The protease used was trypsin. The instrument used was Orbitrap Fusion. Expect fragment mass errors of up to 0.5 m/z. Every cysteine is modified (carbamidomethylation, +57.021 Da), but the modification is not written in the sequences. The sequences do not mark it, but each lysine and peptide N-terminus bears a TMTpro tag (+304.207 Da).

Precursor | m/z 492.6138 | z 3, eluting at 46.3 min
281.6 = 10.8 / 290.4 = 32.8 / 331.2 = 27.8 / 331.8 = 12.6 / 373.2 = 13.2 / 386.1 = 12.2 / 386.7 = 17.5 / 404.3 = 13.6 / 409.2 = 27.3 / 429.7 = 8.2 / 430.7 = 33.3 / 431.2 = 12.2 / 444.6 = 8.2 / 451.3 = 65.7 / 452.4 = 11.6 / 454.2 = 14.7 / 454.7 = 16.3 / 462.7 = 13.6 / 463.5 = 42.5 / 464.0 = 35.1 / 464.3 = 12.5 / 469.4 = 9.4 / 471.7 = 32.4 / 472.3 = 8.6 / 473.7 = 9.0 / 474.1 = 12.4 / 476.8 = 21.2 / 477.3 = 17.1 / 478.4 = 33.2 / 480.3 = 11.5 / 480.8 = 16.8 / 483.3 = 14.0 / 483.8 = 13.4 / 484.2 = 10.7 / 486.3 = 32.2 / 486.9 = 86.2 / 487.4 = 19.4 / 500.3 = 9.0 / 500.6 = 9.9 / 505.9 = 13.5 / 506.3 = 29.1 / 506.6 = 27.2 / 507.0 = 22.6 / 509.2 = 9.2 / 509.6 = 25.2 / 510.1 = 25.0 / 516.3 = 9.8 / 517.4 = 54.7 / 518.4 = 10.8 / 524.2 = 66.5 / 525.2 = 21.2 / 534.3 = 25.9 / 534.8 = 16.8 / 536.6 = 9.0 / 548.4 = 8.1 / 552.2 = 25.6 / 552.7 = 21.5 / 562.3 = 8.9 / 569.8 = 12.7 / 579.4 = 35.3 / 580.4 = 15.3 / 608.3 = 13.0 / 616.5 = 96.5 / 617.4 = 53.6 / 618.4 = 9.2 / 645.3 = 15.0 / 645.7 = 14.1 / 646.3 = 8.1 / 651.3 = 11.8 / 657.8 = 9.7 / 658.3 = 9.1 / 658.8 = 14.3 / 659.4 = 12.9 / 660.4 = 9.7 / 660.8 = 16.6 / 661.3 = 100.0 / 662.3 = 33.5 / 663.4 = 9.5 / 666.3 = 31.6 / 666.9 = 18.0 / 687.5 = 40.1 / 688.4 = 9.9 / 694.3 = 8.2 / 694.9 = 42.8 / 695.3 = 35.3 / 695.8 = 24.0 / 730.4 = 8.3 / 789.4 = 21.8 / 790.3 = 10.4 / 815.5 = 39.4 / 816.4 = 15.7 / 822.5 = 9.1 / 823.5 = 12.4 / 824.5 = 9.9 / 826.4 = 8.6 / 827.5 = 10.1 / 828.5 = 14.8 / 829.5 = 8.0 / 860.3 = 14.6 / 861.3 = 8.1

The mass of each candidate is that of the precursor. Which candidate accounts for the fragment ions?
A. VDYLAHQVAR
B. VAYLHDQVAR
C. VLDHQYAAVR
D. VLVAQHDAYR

D, VLVAQHDAYR.

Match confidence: 0.99
Explained peaks: y(5)++ 331.2; b(1)+ 404.3; y(3)+ 409.2; y(7)++ 430.7; b(6)++ 476.8; y(8)++ 480.3; precursor-H2O+++ 486.9; b(2)+ 517.4; b(2)+ isotope 518.4; y(4)+ 524.2; y(4)+ isotope 525.2; b(7)++ 534.3; b(8)++ 569.8; b(3)+ 616.5; b(9)++ 651.3; y(5)+ 661.3; y(5)+ isotope 662.3; b(4)+ 687.5; b(4)+ isotope 688.4; y(6)+ 789.4; y(6)+ isotope 790.3; b(5)+ 815.5; b(5)+ isotope 816.4; y(7)+ 860.3; y(7)+ isotope 861.3